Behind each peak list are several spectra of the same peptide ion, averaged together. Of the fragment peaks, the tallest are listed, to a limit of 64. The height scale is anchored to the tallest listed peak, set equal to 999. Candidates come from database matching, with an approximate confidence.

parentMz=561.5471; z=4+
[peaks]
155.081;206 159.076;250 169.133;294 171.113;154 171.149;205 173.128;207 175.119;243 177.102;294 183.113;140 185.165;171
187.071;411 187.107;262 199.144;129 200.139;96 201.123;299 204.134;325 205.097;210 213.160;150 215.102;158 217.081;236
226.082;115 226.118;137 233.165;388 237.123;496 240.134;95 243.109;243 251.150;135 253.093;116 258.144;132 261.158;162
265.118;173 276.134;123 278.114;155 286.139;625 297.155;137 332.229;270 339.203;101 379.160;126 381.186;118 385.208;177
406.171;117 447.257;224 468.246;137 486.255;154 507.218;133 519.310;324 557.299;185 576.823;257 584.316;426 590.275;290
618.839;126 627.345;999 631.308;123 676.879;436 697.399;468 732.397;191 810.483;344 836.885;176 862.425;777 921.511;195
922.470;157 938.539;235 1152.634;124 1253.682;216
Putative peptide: ADVVTYNQVTDVQILHDKGK (confidence 99%)
Calculated monoisotopic mass: 2242.1594 Da | Share of listed intensity explained: 69% | Bond coverage: 15 of 19 | Taxon: Escherichia coli
Fragment ions:
a2	159.076
internal VV-28	171.149
internal VT-28	173.128
internal VT-18	183.113
b2	187.071
y2-17	187.107
internal VV	199.144
internal VT	201.123
y2	204.134
internal DV	215.102
internal TD	217.081
internal TY-28	237.123
internal NQ	243.109
internal LH	251.150
internal HD	253.093
a3	258.144
internal TY	265.118
internal YN	278.114
b3	286.139
y3	332.229
internal TYN	379.160
internal HDK	381.186
b4	385.208
internal YNQ	406.171
y4	447.257
b5-18	468.246
b5	486.255
internal TYNQ	507.218
y9^2	519.310
y10^2	576.823
y5	584.316
y11^2	627.345
b6-18	631.308
y12^2	676.879
y6	697.399
y13-17^2	732.397
y7	810.483
y8-17	921.511
y8	938.539
y10	1152.634
y11	1253.682

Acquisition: Source organism: Escherichia coli. Dissociation method: HCD.